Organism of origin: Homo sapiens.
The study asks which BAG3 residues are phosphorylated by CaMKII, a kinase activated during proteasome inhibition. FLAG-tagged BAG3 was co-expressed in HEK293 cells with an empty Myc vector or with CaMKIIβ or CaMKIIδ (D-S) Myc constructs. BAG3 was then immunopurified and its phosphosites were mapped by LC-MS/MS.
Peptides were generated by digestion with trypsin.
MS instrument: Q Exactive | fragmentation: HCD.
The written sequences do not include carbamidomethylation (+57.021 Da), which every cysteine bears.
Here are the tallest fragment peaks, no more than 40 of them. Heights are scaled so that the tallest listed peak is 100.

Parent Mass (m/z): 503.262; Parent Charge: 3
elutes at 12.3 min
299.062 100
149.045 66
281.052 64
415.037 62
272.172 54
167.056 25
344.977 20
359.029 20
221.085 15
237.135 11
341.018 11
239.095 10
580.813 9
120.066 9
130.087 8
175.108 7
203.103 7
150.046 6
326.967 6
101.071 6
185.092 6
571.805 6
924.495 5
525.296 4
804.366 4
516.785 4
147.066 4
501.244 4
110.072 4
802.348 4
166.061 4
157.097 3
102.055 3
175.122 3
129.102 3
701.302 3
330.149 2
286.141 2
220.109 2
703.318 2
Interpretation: VHTVVDRPQQPMT
Assignment confidence: favoured, 75%
Alternative assignments: anything else [outside chance, 25%]
Neutral mass: 1506.764 Da
Fragment annotation: 101.071 -> immonium Q, 102.055 -> y1-H2O, 110.072 -> immonium H, 120.066 -> y1, 237.135 -> b2, 330.149 -> y3-H2O, 516.785 -> b9^2, 571.805 -> b10-H2O^2, 580.813 -> b10^2